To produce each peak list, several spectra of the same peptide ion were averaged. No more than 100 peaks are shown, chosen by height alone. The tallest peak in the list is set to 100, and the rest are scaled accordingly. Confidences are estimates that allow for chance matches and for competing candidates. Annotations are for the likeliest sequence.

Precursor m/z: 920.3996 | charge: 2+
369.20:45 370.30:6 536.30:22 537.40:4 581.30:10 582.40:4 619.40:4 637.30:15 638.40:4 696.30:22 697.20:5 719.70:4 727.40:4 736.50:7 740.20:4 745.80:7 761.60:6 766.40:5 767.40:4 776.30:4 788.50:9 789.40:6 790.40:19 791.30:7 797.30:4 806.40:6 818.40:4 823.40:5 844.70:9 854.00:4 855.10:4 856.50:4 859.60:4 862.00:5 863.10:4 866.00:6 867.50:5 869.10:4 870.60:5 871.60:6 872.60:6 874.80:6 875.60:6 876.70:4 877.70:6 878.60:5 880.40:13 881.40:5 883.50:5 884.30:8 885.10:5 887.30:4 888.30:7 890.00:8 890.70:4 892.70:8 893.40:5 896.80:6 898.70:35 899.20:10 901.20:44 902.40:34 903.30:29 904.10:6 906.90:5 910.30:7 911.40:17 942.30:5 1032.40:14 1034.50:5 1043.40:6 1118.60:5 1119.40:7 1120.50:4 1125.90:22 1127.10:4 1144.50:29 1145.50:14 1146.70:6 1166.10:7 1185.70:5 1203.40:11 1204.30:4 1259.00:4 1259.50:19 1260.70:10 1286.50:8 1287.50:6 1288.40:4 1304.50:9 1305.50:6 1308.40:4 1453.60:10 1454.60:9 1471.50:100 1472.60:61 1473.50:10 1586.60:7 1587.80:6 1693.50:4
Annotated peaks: b4 (369.20), b4+i (370.30), y4 (536.30), y4+i (537.40), b6 (581.30), b6+i (582.40), y5 (637.30), y5+i (638.40), b7 (696.30), b7+i (697.20), y6 (766.40), b8 (797.30), y7 (880.40), y7+i (881.40), precursor-H2O²⁺ (911.40), b9-H2O (942.30), y8 (1043.40), y9 (1144.50), y9+i (1145.50), b11 (1203.40), b11+i (1204.30), y10 (1259.50), y10+i (1260.70), b12-H2O (1286.50), b12 (1304.50), b12+i (1305.50), y12-H2O (1453.60), y12 (1471.50), y12+i (1472.60), y13 (1586.60)
Proposed peptide: PGVDPDDTYNETPYEK
Assignment confidence: near certain
Modified residues: none
Explained intensity: 47%
Organism: Rattus norvegicus

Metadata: Derived from Rattus norvegicus. Fragmentation by CID. Expect fragment mass errors of up to 0.5 m/z.